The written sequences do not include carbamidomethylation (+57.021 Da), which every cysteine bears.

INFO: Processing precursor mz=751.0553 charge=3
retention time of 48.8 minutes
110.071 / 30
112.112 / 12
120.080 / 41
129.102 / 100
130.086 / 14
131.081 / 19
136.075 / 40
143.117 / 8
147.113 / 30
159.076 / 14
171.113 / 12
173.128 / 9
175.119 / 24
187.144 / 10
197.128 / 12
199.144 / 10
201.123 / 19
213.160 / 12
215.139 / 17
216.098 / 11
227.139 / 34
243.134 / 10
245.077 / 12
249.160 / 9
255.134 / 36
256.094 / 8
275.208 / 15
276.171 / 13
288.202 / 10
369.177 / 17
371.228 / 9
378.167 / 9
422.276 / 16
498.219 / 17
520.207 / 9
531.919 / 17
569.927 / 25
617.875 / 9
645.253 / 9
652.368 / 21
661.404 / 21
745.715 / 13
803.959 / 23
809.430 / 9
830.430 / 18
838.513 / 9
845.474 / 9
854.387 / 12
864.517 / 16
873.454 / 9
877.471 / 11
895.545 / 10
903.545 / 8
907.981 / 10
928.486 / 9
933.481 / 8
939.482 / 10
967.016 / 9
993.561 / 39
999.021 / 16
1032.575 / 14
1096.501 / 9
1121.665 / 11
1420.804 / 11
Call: [Delta:H(2)C(2)]-LDNEM[Oxidation]SVADLKELVTEFKK, probability 90%
Mods: an acetaldehyde adduct on the N-terminus and oxidation on M5
Mass error: -0.6 ppm
Observed mass: 2250.144 Da
Order not fixed by the main ion series: L1-D2, S6-V7, A8-D9, L13-V14, T15-E16
Fragment assignments:
  147.11 y1
  275.21 y2
  422.28 y3
  652.37 y5
  864.52 y7
  993.56 y8
  1121.67 y9
  617.88 y10++
  1420.80 y12
  803.96 y14++
  877.47 y15++
  999.02 y17++
  255.13 b2
  369.18 b3
  498.22 b4
  645.25 b5
  129.10 y1-H2O
  130.09 y1-NH3
  845.47 y15-CH4SO++
  933.48 y16-NH3++
  967.02 y17-CH4SO++
  112.11 a1
  227.14 a2
  371.23 int. LKE
  378.17 int. TEF
  120.08 immonium F

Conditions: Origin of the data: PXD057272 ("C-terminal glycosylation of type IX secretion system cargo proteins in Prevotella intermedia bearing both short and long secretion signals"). This one is from Prevotella intermedia ATCC 25611 = DSM 20706. Experimental condition: strain: ATCC 25611; medium: brain-heart infusion and tryptic soy broth with hemin, vitamin K and cysteine; time: 24 h growth. Cleavage enzyme: trypsin. Analysis was carried out on Orbitrap Fusion Lumos.